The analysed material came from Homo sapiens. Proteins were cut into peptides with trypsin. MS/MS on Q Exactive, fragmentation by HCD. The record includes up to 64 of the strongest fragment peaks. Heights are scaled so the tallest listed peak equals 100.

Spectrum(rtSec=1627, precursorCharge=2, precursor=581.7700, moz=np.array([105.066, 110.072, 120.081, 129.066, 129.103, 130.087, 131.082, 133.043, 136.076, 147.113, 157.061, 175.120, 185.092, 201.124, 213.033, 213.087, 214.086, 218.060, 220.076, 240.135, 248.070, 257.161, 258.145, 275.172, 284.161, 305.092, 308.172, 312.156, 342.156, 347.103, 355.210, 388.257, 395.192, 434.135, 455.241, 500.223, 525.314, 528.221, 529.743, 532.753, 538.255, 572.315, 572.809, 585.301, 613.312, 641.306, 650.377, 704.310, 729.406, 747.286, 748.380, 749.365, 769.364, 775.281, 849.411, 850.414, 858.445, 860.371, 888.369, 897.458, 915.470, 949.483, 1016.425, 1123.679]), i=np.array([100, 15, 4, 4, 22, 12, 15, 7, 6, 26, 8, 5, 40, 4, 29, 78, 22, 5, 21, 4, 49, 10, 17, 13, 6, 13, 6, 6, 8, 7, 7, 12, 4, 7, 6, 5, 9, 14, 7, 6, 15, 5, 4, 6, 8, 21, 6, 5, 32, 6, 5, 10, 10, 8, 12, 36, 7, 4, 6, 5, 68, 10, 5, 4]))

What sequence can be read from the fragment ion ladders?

The precursor sits at m/z 581.7700 with charge 2+, so the neutral mass is 1161.525 Da.

y ions read from the C-terminal end; the starting point is water plus a proton (19.018):
y1 147.113: +128.095 = K
y2 275.172: +128.059 = Q
y3 388.257: +113.085 = L/I
y4 525.314: +137.057 = H
y6 729.406: +204.092 = a gap consistent with F + G
y7 858.445: +129.039 = E
y8 915.470: +57.025 = G
Intact peptide (MH+) less the final y ion: 247.06 = a gap consistent with C(+57.02) + S

b series, read from the N-terminus, starting from a proton (1.007):
b2 248.070: +247.063 = a gap consistent with C(+57.02) + S
b3 305.092: +57.022 = G
b4 434.135: +129.043 = E
b? 775.281: +341.146 = a gap (residues unknown)
b? 888.369: +113.088 = L/I
b? 1016.425: +128.056 = Q
MH+ minus water minus the last b ion: 128.10 = K

Putting the steps together: [gap 247.063]GE[gap 204.092]HLQK. This is not a full sequence. Read L as L or I.

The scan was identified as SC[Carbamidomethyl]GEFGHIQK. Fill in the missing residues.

247.063 Da is SC[Carbamidomethyl], whose residues add up to 247.063.
204.092 Da is FG, whose residues add up to 204.090.
The whole peptide comes to 1161.524 Da, against 1161.525 measured.

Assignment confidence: very strong
Ions assigned: 110.072 -> imm. H; 120.081 -> imm. F; 129.103 -> y1-H2O; 130.087 -> y1-NH3; 133.043 -> imm. C(cam); 147.113 -> y1; 220.076 -> a2; 248.070 -> b2; 257.161 -> y2-H2O; 258.145 -> y2-NH3; 275.172 -> y2; 305.092 -> b3; 308.172 -> internal GHI; 342.156 -> internal FGH; 347.103 -> internal C[Carbamidomethyl]GE; 388.257 -> y3; 434.135 -> b4; 455.241 -> internal FGHI; 525.314 -> y4; 529.743 -> y9-NH3^2; 538.255 -> y9^2; 729.406 -> y6; 747.286 -> a7; 775.281 -> b7; 858.445 -> y7; 860.371 -> a8; 888.369 -> b8; 897.458 -> y8-H2O; 915.470 -> y8; 1016.425 -> b9